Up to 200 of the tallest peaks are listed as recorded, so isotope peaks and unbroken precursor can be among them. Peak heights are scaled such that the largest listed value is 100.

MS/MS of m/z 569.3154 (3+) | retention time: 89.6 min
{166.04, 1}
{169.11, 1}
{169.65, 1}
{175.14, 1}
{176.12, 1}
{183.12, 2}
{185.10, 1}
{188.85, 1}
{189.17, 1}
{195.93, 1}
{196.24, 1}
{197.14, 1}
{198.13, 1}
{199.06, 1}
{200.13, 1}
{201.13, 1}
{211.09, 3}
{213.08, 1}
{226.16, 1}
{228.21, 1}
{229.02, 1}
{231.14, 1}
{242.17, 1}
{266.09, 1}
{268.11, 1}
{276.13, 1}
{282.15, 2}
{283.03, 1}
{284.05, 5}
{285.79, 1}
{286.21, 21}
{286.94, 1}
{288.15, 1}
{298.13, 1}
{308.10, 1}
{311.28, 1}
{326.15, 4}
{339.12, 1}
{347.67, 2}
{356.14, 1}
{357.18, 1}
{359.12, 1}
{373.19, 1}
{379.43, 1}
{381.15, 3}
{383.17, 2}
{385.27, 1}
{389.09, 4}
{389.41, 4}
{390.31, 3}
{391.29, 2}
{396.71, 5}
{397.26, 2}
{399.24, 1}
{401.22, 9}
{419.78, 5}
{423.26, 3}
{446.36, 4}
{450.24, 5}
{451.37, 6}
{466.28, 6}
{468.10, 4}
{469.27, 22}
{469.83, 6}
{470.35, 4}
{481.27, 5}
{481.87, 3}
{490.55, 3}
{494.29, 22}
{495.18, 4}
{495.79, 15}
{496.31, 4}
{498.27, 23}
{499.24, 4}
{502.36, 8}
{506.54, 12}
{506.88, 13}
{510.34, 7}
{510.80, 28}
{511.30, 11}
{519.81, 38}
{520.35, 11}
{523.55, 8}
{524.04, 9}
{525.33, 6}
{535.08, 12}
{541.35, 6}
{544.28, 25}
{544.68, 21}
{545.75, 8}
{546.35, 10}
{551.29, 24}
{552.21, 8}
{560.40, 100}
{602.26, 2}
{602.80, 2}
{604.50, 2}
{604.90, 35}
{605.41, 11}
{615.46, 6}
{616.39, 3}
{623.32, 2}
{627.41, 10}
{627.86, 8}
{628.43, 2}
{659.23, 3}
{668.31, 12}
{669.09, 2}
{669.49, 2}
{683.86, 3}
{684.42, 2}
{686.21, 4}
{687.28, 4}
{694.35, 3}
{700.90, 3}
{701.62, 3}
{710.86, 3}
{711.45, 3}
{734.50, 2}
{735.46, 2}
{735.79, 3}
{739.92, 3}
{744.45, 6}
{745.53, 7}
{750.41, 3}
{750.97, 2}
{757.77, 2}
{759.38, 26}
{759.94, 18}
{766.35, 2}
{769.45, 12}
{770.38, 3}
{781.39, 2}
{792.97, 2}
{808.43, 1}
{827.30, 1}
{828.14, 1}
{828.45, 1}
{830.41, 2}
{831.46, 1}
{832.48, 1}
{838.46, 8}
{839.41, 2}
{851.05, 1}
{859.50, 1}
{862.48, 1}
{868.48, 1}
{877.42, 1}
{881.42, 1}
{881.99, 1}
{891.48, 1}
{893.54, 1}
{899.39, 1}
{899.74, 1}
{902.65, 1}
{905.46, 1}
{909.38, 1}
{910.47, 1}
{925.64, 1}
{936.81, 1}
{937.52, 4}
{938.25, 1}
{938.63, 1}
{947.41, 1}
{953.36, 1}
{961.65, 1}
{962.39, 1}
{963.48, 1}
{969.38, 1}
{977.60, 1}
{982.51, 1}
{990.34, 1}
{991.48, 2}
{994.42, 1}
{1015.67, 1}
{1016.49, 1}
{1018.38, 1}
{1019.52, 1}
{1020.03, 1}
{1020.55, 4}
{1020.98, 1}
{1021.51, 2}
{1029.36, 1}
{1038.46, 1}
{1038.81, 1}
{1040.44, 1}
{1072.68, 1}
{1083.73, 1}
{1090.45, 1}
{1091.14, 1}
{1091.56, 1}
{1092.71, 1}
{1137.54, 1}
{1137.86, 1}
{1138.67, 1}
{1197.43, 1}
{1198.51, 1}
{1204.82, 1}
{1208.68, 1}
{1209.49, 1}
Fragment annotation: 286.21 (y3 +PLG); 401.22 (y4 +D); 498.27 (y5 +P); 668.31 (y7 +VA); 769.45 (y8 +T); 838.46 (b5); 937.52 (b6 +V); 469.27 (b6^2); 519.81 (b7^2 +T); 604.90 (b9^2 +VA); 759.38 (b12^2 +PDP); 551.29 (y6-H2O); 510.80 (b7-H2O^2); 560.40 (b8-H2O^2); 499.24 (y5 iso1); 552.21 (y6-H2O iso1); 770.38 (y8 iso1); 839.41 (b5 iso1)
Proposed peptide: (tmtpro)-LAEYGVTVAPDPLG
Conf.: probable, 90%
Mods: a TMTpro tag on the N-terminus | Chemical formula: C72[13C]7H125N15[15N]2O24 | Error: -0.9 ppm | Matched intensity: 42% | Backbone bonds with an ion: 7 of 13 | Protein match: Methionine aminopeptidase (map, A0A291QEH5) | Location: 265-278 | Species: Streptomyces formicae | Measured neutral mass: 1704.924 Da

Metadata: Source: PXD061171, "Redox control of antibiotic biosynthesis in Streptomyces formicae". Sample species: Streptomyces formicae. The sample: material: whole-cell biomass; medium: SFM agar; time: 5 days growth. Peptides were produced with trypsin as the protease. Fragment spectra were generated by CID and measured on Orbitrap Eclipse. Expect fragment mass errors of up to 0.5 m/z.